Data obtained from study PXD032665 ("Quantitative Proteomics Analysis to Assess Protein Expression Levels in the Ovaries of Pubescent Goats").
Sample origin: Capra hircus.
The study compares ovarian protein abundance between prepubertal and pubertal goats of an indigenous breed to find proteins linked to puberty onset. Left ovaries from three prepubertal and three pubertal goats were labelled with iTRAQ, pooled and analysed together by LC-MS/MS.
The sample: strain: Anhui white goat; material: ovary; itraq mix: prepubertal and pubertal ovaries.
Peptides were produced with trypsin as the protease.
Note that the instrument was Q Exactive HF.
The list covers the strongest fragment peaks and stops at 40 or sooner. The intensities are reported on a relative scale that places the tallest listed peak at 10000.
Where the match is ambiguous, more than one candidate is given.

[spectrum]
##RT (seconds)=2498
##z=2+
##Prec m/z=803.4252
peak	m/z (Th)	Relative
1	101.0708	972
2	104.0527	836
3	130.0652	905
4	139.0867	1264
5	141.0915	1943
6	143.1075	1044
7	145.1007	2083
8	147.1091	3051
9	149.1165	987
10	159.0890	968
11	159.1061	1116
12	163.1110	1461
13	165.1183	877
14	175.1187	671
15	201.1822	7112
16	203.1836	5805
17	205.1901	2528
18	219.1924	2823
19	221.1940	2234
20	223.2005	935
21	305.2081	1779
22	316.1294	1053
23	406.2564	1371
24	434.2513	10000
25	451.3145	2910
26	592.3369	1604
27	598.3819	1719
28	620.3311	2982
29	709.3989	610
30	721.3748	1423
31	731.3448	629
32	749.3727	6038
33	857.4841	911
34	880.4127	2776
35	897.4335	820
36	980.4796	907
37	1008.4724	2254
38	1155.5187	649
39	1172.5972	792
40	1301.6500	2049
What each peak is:
mz,ion
451.3145,y1 +K(+304.21)
598.3819,y2 +F
857.4841,y4 +MQ
1172.5972,y6 +WE
434.2513,b1 +(+304.21)-E
620.3311,b2 +W
749.3727,b3 +E
880.4127,b4 +M
1008.4724,b5 +Q
406.2564,a1
592.3369,a2
721.3748,a3
980.4796,a5
316.1294,WE internal
101.0708,immonium Q
104.0527,immonium M
159.0890,immonium W
305.2081,intact tag
Peptide candidates:
* (+304.21)-EWEMQFK(+304.21) - 0.99
PTMs: an iTRAQ 8-plex tag on the N-terminus and an iTRAQ 8-plex tag on K7
Theoretical neutral mass: 1604.8482 Da
Mass error: -7.7 ppm